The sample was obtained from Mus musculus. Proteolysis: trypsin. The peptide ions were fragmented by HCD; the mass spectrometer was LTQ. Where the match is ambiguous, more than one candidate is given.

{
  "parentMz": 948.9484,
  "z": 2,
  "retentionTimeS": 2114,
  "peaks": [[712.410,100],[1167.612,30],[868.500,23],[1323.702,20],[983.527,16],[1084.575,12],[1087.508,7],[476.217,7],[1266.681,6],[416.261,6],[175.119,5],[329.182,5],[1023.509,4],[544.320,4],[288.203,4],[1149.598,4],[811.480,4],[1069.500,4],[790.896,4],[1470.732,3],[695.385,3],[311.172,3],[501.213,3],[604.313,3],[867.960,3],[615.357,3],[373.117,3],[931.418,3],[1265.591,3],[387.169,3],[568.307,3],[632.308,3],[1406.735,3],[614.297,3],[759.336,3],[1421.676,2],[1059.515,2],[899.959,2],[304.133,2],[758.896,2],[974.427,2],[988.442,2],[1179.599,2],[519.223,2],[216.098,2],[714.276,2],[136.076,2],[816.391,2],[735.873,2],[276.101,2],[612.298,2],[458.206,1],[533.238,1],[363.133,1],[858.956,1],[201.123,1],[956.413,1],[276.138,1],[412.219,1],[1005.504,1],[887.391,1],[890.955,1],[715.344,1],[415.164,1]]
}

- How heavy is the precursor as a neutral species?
  In daltons, 1895.882, from (m/z − 1.00728) × 2.

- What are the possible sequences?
  LSQM[+15.9949]GVT[+79.9663]TDGVPAQQLR 98%

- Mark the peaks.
  175.119 y1, 201.123 b2, 216.098 int SQ, 276.101 int QM[+15.9949], 288.203 y2, 304.133 int M[+15.9949]GV, 311.172 b3-H2O, 329.182 b3, 363.133 int SQM[+15.9949], 412.219 b4-CH4SO, 416.261 y3, 458.206 b4-H2O, 476.217 b4, 533.238 b5, 544.320 y4, 568.307 b6-CH4SO, 604.313 a6, 614.297 b6-H2O, 615.357 y5, 632.308 b6, 695.385 y6-NH3, 712.410 y6, 715.344 b7-H3PO4, 735.873 y14-H3PO4²⁺, 811.480 y7, 816.391 b8-H3PO4, 868.500 y8, 899.959 parent-H3PO4²⁺, 931.418 b9-H3PO4, 983.527 y9, 988.442 b10-H3PO4, 1084.575 y10, 1087.508 b11-H3PO4, 1167.612 y11-H3PO4, 1265.591 y11, 1266.681 y12-H3PO4, 1323.702 y13-H3PO4, 1421.676 y13, 1470.732 y14-H3PO4

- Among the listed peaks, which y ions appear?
  y1, y2, y3, y4, y5, y6, y7, y8, y9, y10, y11 and y13.

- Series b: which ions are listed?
  b2, b3, b4, b5 and b6.

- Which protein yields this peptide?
  Ras/Rap GTPase-activating protein SynGAP (Syngap1, F6SEU4), residues 906 to 922.